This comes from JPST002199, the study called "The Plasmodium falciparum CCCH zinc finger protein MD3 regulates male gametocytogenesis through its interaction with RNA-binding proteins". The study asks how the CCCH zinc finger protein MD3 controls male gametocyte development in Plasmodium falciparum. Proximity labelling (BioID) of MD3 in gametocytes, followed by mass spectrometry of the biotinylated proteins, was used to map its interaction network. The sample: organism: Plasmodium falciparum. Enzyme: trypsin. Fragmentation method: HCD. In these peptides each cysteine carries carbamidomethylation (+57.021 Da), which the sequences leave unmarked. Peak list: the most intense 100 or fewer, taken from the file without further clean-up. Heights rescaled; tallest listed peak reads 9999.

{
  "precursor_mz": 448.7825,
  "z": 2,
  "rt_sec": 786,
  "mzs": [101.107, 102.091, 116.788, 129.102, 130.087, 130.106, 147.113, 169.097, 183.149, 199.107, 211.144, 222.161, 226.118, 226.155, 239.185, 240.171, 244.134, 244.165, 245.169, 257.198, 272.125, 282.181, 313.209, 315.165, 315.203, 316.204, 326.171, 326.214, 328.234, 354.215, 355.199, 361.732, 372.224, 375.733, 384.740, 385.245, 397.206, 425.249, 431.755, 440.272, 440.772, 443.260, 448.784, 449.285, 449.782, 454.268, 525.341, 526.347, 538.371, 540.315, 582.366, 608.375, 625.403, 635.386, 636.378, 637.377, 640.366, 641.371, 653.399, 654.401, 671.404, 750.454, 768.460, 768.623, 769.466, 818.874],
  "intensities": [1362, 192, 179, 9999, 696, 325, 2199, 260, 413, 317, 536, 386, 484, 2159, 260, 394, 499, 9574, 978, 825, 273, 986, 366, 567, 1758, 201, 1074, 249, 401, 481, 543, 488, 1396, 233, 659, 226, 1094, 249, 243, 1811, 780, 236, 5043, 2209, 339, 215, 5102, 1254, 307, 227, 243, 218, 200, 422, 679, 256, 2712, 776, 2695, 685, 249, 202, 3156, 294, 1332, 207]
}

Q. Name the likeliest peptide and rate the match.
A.
1. KKDPLAPK (almost certain)

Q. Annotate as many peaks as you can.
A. y1 +K 147.113; y2 +P 244.165; y3 +A 315.203; y5 +PL 525.341; y6 +D 640.366; y7 +K 768.460; y7++ 384.740; b2 +KK 257.198; b3 +D 372.224; b5 +PL 582.366; b6 +A 653.399; b7 +P 750.454; b7++ 375.733; y1-H2O 129.102; y1-NH3 130.087; y2-H2O 226.155; b2-H2O 239.185; b2-NH3 240.171; b3-H2O 354.215; b3-NH3 355.199; b6-H2O 635.386; b6-NH3 636.378; a1 101.107; a6 625.403; prec-NH3++ 440.272; prec++ 448.784; int. AP 169.097; int. PL-CO 183.149; int. PL 211.144; int. PLA 282.181; int. DPL 326.171; int. DPLA 397.206; int. KDPL 454.268; y1-H2O 13C 130.106; y2 13C 245.169; y3 13C 316.204; y7++ 13C 385.245; prec-NH3++ 13C 440.772; prec++ 13C 449.285; y5 13C 526.347; b6-NH3 13C 637.377; y6 13C 641.371; b6 13C 654.401; y7 13C 769.466

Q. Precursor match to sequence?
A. Computed m/z 448.7818, giving +1.5 ppm error.

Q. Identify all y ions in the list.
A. y1, y2, y3, y5, y6 and y7.

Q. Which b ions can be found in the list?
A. b2, b3, b5, b6 and b7.